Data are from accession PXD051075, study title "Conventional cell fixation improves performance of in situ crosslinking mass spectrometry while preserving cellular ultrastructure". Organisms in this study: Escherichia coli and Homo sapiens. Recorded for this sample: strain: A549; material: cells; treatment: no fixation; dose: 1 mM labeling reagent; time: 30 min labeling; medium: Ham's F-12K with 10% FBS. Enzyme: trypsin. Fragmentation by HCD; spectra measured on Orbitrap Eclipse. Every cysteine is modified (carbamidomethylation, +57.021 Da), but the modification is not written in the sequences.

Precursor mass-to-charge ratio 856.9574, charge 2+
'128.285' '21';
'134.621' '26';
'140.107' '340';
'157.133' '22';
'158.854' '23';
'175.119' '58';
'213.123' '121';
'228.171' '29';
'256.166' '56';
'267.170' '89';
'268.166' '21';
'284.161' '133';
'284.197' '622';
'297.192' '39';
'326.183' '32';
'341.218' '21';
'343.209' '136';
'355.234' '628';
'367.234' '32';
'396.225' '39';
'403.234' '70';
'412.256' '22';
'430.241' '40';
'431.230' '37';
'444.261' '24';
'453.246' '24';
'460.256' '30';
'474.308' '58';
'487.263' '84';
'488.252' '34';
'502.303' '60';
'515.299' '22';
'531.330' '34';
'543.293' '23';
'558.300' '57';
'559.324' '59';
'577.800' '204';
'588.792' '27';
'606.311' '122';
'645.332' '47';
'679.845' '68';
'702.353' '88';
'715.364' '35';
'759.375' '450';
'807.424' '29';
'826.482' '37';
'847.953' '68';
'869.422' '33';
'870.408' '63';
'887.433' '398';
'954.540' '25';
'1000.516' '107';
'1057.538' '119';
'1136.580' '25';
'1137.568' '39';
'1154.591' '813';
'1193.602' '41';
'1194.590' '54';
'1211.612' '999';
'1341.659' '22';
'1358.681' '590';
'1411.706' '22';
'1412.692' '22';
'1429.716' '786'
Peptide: VK(prop)AFGPGLQGGSAGSPAR [90%]
Elemental formula: C75H121N23O23
Error: -0.2 ppm
Protein match: Filamin-A (FLNA, P21333)
Species: Homo sapiens
Neutral mass: 1711.900 Da
Order not shown by the fragments: P16-A17
Matched peaks: y1 = 175.119 | y3 = 343.209 | y4 = 430.241 | y5 = 487.263 | y6 = 558.300 | y7 = 645.332 | y8 = 702.353 | y9 = 759.375 | y10 = 887.433 | y11 = 1000.516 | y12 = 1057.538 | y13 = 1154.591 | y13++ = 577.800 | y14 = 1211.612 | y14++ = 606.311 | y15 = 1358.681 | y15++ = 679.845 | y16 = 1429.716 | y16++ = 715.364 | y17++ = 807.424 | b2 = 284.197 | b3 = 355.234 | b4 = 502.303 | b5 = 559.324 | b8 = 826.482 | b9 = 954.540 | y3-NH3 = 326.183 | y10-H2O = 869.422 | y10-NH3 = 870.408 | y13-H2O = 1136.580 | y13-NH3 = 1137.568 | y14-H2O = 1193.602 | y14-NH3 = 1194.590 | y15-NH3 = 1341.659 | y16-H2O = 1411.706 | y16-NH3 = 1412.692 | b2-NH3 = 267.170 | a4 = 474.308 | a5 = 531.330 | prec-H2O++ = 847.953 | int(K(prop)A-CO) = 228.171 | int(K(prop)A) = 256.166 | int(PGL) = 268.166 | int(PGLQ) = 396.225 | int(K(prop)AF) = 403.234 | int(PGLQG) = 453.246 | int(K(prop)AFG) = 460.256